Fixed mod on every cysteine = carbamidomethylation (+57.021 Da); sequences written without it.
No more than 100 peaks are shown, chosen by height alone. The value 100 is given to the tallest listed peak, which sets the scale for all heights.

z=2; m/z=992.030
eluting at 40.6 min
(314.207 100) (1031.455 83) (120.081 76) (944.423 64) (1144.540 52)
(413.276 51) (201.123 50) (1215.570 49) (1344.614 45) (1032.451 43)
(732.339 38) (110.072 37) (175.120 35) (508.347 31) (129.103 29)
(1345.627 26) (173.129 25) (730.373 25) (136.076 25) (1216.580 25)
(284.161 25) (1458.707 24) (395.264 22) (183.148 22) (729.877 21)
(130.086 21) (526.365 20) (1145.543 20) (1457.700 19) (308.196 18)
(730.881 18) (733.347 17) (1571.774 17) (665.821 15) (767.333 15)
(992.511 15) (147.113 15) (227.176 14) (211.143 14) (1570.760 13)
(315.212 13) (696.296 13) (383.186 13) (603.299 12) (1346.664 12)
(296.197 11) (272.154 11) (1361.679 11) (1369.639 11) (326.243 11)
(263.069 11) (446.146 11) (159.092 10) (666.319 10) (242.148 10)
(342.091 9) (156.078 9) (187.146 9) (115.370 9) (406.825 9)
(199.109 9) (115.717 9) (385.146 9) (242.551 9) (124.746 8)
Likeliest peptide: SLLVLLEAISPDEGAYHR
How sure: very strong, 99%
Other possibilities: nothing close
Elemental formula: C89H143N23O28 | Share of listed intensity explained: 63% | Backbone bonds with an ion: 12 of 17 | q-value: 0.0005 | Protein's organism: Anncaliia algerae | Precursor neutral mass: 1982.045 Da | Stretches of unproven order: S1-L2, P11-D12, G14-H17
Fragment ions: 110.072 = imm. H, 136.076 = imm. Y, 173.129 = a2, 175.120 = y1, 201.123 = b2, 227.176 = internal LL, 296.197 = b3-H2O, 314.207 = b3, 315.212 = b3+i, 326.243 = internal LLV, 395.264 = b4-H2O, 413.276 = b4, 508.347 = b5-H2O, 526.365 = b5, 603.299 = y5, 732.339 = y6, 733.347 = y6+i, 944.423 = y8, 1031.455 = y9, 1032.451 = y9+i, 1144.540 = y10, 1145.543 = y10+i, 1215.570 = y11, 1216.580 = y11+i, 1344.614 = y12, 1345.627 = y12+i, 1457.700 = y13, 1458.707 = y13+i

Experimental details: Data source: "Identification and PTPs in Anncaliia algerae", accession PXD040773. The sample originates from Anncaliia algerae. The study sought new polar tube proteins of the microsporidian Anncaliia algerae. Polar tubes were purified from germinated spores, and their proteins were extracted in three ways (total extract, SDS extract, and sequential SDS then DTT extract) and identified by LC-MS/MS. Conditions of this sample: material: purified polar tubes from germinated spores; extract: sequential extract: 2.5% SDS, then 2.5% SDS with 100 mM DTT. Protease for the digest: trypsin. Acquisition: HCD on Q Exactive HF.